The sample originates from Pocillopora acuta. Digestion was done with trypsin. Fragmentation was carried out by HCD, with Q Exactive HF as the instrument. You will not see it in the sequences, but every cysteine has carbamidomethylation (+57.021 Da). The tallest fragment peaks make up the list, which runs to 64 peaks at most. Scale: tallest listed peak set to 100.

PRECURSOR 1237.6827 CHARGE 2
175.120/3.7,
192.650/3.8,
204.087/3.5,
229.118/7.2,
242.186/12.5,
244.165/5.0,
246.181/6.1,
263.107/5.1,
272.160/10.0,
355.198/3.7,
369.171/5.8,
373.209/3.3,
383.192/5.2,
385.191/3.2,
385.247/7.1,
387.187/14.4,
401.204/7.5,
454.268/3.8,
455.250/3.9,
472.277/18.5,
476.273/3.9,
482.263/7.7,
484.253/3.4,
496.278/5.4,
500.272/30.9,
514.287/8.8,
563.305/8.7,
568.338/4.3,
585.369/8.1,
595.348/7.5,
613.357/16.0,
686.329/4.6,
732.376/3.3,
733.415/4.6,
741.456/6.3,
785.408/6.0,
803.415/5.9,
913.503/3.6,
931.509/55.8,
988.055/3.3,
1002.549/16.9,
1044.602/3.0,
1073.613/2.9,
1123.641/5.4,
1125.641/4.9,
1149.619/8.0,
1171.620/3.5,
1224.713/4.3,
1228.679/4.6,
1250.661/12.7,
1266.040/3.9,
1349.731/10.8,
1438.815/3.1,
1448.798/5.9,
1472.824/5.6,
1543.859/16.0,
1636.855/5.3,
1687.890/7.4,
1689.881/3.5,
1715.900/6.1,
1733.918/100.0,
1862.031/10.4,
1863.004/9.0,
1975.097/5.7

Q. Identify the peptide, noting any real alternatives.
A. VETGILKPGMVVTFAPTGLSTEVK
Reliability: 0.99

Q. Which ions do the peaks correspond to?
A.
mz,ion
229.118,b2
242.186,int. LK
246.181,y2
272.160,int. TGI
369.171,b4-H2O
385.191,int. PGMV
385.247,int. TGIL
387.187,b4
401.204,int. ETGI
472.277,a5
476.273,y4
482.263,b5-H2O
500.272,b5
563.305,y5
595.348,b6-H2O
613.357,b6
733.415,y7
741.456,b7
913.503,y9-H2O
931.509,y9
988.055,y19^2
1002.549,y10
1044.602,y20^2
1123.641,y22^2
1125.641,b11
1149.619,y11
1224.713,b12
1228.679,prec-H2O^2
1250.661,y12
1349.731,y13
1448.798,y14
1472.824,b14
1543.859,b15
1636.855,y16
1715.900,y17-H2O
1733.918,y17
1862.031,y18
1975.097,y19

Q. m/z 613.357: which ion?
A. The signal at m/z 613.357 corresponds to b6, namely the first 6 residues (VETGIL), charge 1+.

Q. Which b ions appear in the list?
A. b2, b4, b5, b6, b7, b11, b12, b14 and b15.